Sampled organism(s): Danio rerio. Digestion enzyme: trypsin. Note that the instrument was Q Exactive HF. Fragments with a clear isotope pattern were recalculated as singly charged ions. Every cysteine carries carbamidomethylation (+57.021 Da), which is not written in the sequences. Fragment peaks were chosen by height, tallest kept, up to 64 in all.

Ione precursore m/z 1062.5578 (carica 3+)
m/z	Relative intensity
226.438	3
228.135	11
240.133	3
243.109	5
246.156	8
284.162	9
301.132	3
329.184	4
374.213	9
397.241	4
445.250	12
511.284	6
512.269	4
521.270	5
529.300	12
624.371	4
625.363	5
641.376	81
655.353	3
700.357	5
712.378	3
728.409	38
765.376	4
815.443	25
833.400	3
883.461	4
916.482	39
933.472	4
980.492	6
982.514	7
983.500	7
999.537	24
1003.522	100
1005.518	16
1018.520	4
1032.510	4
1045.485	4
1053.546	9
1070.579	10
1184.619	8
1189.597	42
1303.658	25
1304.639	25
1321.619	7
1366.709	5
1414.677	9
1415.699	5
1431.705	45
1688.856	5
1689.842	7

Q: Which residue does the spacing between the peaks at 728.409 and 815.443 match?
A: Between the peaks lies a gap of 87.034, matching serine (S), for which the residue mass is 87.032.

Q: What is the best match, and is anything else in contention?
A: LSTLNISGNVAINSLGSIQNWSTSSPVAQAR [99%]

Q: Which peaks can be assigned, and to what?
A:
internal LN	228.14
internal QN	243.11
y2	246.16
b3-H2O	284.16
internal NW	301.13
internal TLN	329.18
y3	374.21
b4-H2O	397.24
y4	445.25
b5-H2O	511.28
b5-NH3	512.27
b5	529.30
b6-H2O	624.37
b6-NH3	625.36
y6	641.38
b7-NH3	712.38
y7	728.41
y8	815.44
b9-NH3	883.46
y9	916.48
b10-NH3	982.51
b10	999.54
y10	1003.52
b11-NH3	1053.55
b11	1070.58
y11	1189.60
y12	1303.66
b14-H2O	1366.71
y13-NH3	1414.68
y13	1431.71
y16	1688.86

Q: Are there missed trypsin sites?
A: No missed cleavages.

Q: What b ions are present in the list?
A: b5, b10 and b11.